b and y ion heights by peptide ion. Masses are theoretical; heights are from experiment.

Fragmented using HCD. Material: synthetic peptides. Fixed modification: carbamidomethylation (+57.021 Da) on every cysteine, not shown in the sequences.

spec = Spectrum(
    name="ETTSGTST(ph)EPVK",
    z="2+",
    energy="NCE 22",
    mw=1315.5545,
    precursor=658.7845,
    mz_array=[147.113,231.098,246.181,332.145,343.234,419.177,472.277,493.216,543.739,577.246,594.263,653.291,740.323,841.370,898.392,974.335,985.424,1086.471,1170.456],
    intensity_array=[270,300,50,140,549,100,170,250,859,90,140,130,639,390,999,100,789,579,70],
    label=["y1","b2","y2","b3","y3","b4","y4","y9^2+","y10^2+","b6","y11^2+","y5","y6","y7","y8","b9","y9","y10","b11"]
)

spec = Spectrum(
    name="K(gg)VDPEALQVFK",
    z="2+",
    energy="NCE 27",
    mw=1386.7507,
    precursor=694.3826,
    mz_array=[147.113,294.181,342.214,393.250,434.232,457.241,498.261,521.308,547.796,634.392,683.336,705.429,754.373,834.472,867.457,931.525,995.516,1046.552,1094.584,1145.620,1241.652],
    intensity_array=[60,140,290,70,10,410,30,70,10,60,20,40,60,30,60,819,60,999,80,120,40],
    label=["y1","y2","b2","y3","b7^2+","b3","b8^2+","y4","b9^2+","y5","b5","y6","b6","y7","b7","y8","b8","y9","b9","y10","b10"]
)

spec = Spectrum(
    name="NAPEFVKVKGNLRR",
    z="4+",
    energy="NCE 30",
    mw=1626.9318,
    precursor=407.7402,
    mz_array=[175.119,186.087,281.515,308.188,324.214,357.237,372.235,406.259,421.770,449.274,481.625,485.281,485.817,505.304,535.351,608.885,615.369,673.407,721.933],
    intensity_array=[130,120,10,70,30,30,120,170,210,190,999,20,360,60,240,589,30,370,10],
    label=["y1","b2","y7^3+","y5^2+","y8^3+","y9^3+","y6^2+","y10^3+","y7^2+","y11^3+","y12^3+","b13^3+","y8^2+","y13^3+","y9^2+","y10^2+","y5","y11^2+","y12^2+"]
)

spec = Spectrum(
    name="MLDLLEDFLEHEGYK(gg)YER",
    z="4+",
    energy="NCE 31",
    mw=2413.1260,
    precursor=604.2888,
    mz_array=[175.119,245.132,304.162,355.185,360.159,436.717,465.227,467.225,473.243,479.897,528.920,567.262,586.327,598.278,610.276,647.971,662.799,685.665,709.363,715.370,719.341,724.008,743.350,747.345,761.702,792.876,830.396,850.389,872.426,914.910,929.448,971.453,977.465,1027.995,1058.490,1085.508,1195.549,1324.592],
    intensity_array=[90,290,80,60,460,20,10,280,240,10,40,30,120,320,30,110,320,30,100,30,559,30,10,10,20,420,90,839,50,999,170,649,20,100,140,70,70,20],
    label=["y1","b2","y2","y4^2+","b3","y5^2+","y6^2+","y3","b4","y10^3+","y11^3+","y12^3+","b5","y8^2+","y13^3+","y14^3+","y9^2+","y15^3+","y4","b6","y10^2+","y16^3+","b12^2+","b17^3+","y17^3+","y11^2+","b7","y12^2+","y5","y13^2+","y6","y14^2+","b8","y15^2+","y7","y16^2+","y8","y9"]
)

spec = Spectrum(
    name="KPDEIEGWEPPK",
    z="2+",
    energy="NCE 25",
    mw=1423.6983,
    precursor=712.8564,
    mz_array=[226.155,244.166,341.218,648.809,712.351,713.362,1084.495,1199.558,1296.611],
    intensity_array=[20,20,130,30,20,999,70,10,20],
    label=["b2","y2","y3","y11^2+","b6","y6","b9","y10","y11"]
)

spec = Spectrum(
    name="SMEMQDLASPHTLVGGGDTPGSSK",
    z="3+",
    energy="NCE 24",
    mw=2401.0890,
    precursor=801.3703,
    mz_array=[147.113,219.080,234.145,348.122,378.198,475.251,479.163,481.233,576.299,607.221,656.828,705.355,721.326,722.248,748.871,770.860,784.389,805.369,835.332,840.931,862.390,898.445,906.370,961.458,962.474,993.402,1027.994,1074.543,1084.983,1092.516,1175.590,1312.649,1409.702],
    intensity_array=[70,569,40,749,40,240,170,50,180,80,380,569,90,130,999,80,799,150,90,450,599,929,160,270,969,40,779,110,80,839,120,40,70],
    label=["y1","b2","y2","b3","y4","y5","b4","y11^2+","y6","b5","y14^2+","y15^2+","b13^2+","b6","y16^2+","b14^2+","y17^2+","y9","b7","y18^2+","y10","y19^2+","b8","y11","y20^2+","b9","y21^2+","y12","b22^2+","y22^2+","y13","y14","y15"]
)

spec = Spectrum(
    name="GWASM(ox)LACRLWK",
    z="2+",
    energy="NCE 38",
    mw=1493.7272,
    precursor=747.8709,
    mz_array=[147.113,244.108,315.145,333.192,402.177,549.213,590.802,602.377,626.320,762.408,833.445,946.529,1049.466,1093.565,1180.597,1251.634],
    intensity_array=[340,999,160,200,50,50,50,100,60,260,450,370,60,80,100,80],
    label=["y1","b2","b3","y2","b4","b5","y9^2+","y4","y10^2+","y5","y6","y7","b9","y8","y9","y10"]
)

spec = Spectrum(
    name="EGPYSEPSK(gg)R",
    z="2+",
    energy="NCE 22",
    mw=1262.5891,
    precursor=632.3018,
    mz_array=[175.119,284.124,447.187,504.289,534.219,539.270,567.781,601.342,663.262,730.384,817.416,980.480,1077.532,1089.485],
    intensity_array=[180,10,70,20,70,689,190,999,170,330,390,60,20,50],
    label=["y1","b3","b4","y3","b5","y8^2+","y9^2+","y4","b6","y5","y6","y7","y8","b9"]
)

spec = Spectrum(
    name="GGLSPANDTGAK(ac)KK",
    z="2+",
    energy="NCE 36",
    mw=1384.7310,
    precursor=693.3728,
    mz_array=[115.050,147.113,228.134,275.208,315.166,412.219,445.313,452.248,483.256,487.767,516.350,536.293,573.372,579.809,674.420,789.446,903.489,974.527,1071.579,1158.611],
    intensity_array=[30,90,460,150,300,20,200,90,20,120,70,849,240,220,500,250,430,420,999,150],
    label=["b2","y1","b3","y2","b4","b5","y3","y8^2+","b6","y9^2+","y4","y10^2+","y5","y11^2+","y6","y7","y8","y9","y10","y11"]
)

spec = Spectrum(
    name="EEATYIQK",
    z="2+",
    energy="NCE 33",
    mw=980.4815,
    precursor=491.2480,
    mz_array=[147.113,259.092,275.171,326.687,330.130,362.205,388.255,431.177,551.319,652.366,723.404,852.446],
    intensity_array=[470,250,759,60,20,10,729,10,999,699,759,80],
    label=["y1","b2","y2","y5^2+","b3","y6^2+","y3","b4","y4","y5","y6","y7"]
)